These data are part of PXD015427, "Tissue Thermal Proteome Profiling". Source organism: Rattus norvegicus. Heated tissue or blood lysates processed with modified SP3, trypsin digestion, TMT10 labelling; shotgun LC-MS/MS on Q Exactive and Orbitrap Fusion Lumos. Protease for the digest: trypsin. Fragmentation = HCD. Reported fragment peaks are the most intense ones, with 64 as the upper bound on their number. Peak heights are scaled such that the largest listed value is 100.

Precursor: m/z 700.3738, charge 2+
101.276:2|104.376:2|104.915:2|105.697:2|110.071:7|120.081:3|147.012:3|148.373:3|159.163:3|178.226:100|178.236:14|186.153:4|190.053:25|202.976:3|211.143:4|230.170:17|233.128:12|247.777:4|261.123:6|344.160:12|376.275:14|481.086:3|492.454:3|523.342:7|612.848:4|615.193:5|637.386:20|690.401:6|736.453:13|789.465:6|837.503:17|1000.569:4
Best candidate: (ac)-M(ox)LPYTVNFK(tmt) - good, 90%
Modifications: acetylation on the N-terminus, oxidation on M1 and a TMT 6/10/11-plex tag on K9
Theoretical neutral mass: 1398.7420 Da
Precursor error: -6.4 ppm
Explained intensity: 36%
Backbone bonds with an ion: 7 of 8
Observed mass: 1398.733 Da
Order not fixed by the main ion series: L2-P3
Fragment assignments: 376.275 y1+; 523.342 y2+; 637.386 y3+; 736.453 y4+; 837.503 y5+; 1000.569 y6+; 190.053 b1+; 120.081 immonium F; 230.170 intact tag